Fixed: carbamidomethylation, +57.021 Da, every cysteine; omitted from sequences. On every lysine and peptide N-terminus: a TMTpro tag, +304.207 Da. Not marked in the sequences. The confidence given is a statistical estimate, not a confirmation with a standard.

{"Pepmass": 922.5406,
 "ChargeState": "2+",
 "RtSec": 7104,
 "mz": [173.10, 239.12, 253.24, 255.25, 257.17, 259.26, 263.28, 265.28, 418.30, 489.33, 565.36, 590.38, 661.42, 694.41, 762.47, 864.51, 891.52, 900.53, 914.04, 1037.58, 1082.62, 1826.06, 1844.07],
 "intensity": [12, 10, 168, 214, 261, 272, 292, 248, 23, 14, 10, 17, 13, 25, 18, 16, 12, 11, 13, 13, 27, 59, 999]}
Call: LATATFAGIENK, 0.90
Modifications: only the fixed ones; Chemical formula: C71[13C]14H140N16[15N]4O24; Calculated mass: 1843.0700 Da; Matched intensity: 44%
Labelled peaks: 418.30 [b1], 489.33 [b2], 565.36 [y2], 590.38 [b3], 661.42 [b4], 694.41 [y3], 762.47 [b5], 864.51 [y5], 891.52 [b6-H2O], 914.04 [prec-NH3^2], 1037.58 [b8], 1082.62 [y7], 1844.07 [prec]

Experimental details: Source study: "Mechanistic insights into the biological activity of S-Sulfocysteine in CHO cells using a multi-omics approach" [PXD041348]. Biological source: Cricetulus griseus. Conditions of this sample: run type: fraction series; strain: CHO-K1 GS; material: cells; extract: tryptic peptides, high pH reversed-phase fraction; fraction: fraction 4. The digestion used trypsin. The instrument used was timsTOF Pro.